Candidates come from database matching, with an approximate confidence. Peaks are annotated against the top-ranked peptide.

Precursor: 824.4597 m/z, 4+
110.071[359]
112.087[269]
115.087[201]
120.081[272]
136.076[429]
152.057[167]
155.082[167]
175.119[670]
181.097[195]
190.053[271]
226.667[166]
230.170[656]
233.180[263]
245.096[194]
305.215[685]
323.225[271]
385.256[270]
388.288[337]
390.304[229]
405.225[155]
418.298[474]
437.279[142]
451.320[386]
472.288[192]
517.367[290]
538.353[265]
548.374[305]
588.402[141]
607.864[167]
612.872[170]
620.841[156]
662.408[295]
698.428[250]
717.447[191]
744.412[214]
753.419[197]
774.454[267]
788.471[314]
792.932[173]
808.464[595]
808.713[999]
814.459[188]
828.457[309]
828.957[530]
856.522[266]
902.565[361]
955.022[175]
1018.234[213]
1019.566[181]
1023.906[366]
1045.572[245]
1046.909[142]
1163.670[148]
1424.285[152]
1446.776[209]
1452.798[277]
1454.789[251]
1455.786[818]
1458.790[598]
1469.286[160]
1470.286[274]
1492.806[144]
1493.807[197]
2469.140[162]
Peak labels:
ion	m/z
y1 +K[TMTpro]	451.32
y2 +S	538.35
y6	902.57
y10^2	662.41
b1 +[TMTpro]-I	418.30
b2 +V	517.37
b3 +A	588.40
b4 +E	717.45
b5^2 +R	437.28
b12^2	744.41
b13^2 +P	792.93
b14^2 +A	828.46
b5-17	856.52
a1	390.30
R-17 immonium	112.09
intact tag	305.22
b14^2 iso1	828.96
Proposed sequence: [TMTpro]-IVAERPGTNSTGPAPM[Oxidation]APPRAPGPLSK[TMTpro] as its M+1 isotope
Assignment confidence: 0.40
Lower-ranked matches: something else, probability 0.60
Precursor neutral mass: 3293.810 Da (M+1 peak)

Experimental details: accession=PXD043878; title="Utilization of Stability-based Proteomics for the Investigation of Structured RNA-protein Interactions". Origin (species): Homo sapiens. Sample details: strain: LNCaP; material: nuclear lysate. Proteins were digested with trypsin. Precursors were fragmented using HCD; instrument: Orbitrap Exploris 480.